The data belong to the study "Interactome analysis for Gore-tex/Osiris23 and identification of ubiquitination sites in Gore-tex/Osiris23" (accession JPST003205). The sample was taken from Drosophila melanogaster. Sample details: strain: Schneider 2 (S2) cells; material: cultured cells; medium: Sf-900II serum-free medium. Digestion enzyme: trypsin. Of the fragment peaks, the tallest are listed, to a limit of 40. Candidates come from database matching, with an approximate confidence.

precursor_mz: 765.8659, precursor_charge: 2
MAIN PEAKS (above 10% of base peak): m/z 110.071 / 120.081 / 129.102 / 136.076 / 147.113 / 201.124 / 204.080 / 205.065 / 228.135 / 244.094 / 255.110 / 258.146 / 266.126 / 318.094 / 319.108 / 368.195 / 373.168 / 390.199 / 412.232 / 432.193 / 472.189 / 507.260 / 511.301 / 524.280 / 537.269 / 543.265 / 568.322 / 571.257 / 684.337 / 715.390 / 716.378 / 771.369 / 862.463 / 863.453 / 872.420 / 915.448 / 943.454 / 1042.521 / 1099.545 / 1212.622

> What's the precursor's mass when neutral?
Take the m/z, subtract 1.00728, multiply what remains by 2, and you get 1529.717 Da.

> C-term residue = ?
Lysine, symbol K.

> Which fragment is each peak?
- 147.11: y1
- 390.20: y3
- 537.27: y4
- 684.34: y5
- 771.37: y6
- 872.42: y7
- 943.45: y8
- 1042.52: y9
- 1099.55: y10
- 1212.62: y11
- 205.07: b2
- 319.11: b3
- 432.19: b4
- 129.10: y1-H2O
- 258.15: y2-H2O
- 373.17: y3-NH3
- 255.11: b3-CH4SO
- 368.20: b4-CH4SO
- 472.19: b5-NH3
- 524.28: b6-CH4SO
- 571.26: b6-NH3
- 228.14: int NL
- 244.09: int NE
- 120.08: immonium F

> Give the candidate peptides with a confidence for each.
#1 M(ox)GNLGVATSFFNEK (prob. 99%)

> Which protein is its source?
ATP-dependent RNA helicase bel (bel, Q9VHP0), residues 653 to 666; it is shared, with other genes numbering 1.